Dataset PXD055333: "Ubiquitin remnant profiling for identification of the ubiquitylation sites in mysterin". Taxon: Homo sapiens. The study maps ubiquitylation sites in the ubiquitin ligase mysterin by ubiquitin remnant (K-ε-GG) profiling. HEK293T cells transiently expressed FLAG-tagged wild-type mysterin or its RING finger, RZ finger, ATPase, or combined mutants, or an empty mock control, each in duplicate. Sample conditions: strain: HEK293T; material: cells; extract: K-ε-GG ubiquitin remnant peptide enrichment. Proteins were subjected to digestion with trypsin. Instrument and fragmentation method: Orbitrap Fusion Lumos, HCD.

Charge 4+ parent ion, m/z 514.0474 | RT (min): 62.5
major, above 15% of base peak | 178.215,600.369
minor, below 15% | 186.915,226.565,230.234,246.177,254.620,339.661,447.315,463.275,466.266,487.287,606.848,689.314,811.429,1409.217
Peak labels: 246.177: y2 +VK, 811.429: y7, 487.287: b5, 600.369: b6 +I
Peptide matches: {"SKVTAIK[+114.0429]SLSIEIGHEVK": "60%"}